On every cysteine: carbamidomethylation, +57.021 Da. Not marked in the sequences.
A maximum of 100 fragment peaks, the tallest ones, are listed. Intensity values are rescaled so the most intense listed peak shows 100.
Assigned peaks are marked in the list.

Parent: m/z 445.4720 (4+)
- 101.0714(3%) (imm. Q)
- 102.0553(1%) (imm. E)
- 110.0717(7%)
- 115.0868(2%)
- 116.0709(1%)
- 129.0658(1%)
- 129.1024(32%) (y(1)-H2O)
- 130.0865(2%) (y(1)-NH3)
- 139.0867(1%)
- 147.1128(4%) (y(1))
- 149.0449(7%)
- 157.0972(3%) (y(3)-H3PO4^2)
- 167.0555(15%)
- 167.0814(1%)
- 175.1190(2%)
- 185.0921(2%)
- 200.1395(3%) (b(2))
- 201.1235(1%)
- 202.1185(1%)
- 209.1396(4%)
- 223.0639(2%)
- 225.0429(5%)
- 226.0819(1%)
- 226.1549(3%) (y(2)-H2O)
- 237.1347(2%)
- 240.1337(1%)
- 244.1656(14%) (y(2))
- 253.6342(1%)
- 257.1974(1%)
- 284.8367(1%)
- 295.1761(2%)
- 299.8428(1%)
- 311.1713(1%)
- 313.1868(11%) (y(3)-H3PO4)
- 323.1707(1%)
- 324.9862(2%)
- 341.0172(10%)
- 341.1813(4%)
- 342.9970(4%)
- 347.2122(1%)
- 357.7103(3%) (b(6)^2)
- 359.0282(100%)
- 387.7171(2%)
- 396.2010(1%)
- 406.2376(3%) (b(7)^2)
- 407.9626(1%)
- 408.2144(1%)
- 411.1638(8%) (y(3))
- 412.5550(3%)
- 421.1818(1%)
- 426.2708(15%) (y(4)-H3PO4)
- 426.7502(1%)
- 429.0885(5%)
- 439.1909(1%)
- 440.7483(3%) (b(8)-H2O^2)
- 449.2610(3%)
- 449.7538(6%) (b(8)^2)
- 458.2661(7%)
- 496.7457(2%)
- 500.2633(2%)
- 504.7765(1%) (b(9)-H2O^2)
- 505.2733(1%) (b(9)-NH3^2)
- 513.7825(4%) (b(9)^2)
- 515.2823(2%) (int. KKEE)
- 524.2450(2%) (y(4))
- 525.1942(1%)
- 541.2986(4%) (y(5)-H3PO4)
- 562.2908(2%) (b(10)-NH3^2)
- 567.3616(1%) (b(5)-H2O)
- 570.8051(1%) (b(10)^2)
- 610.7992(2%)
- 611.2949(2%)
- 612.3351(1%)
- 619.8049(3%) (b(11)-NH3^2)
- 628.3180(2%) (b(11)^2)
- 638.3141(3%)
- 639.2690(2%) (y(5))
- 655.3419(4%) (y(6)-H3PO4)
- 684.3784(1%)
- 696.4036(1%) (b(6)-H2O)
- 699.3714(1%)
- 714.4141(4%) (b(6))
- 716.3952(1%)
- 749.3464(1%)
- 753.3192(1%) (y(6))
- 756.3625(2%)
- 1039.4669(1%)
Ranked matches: {"AKKKEEPSQNDIS[Phospho]PK": 0.99}
PTMs: phosphorylation on S13; Formula: C72H124N21O29P; Calculated monoisotopic mass: 1777.8611 Da; Cleavages seen: 10 of 14; Residues the ladder does not order: A1-K2, K3-E6

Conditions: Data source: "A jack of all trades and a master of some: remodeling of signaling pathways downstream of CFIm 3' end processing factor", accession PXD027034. The sample is from Homo sapiens. Run on Q Exactive HF.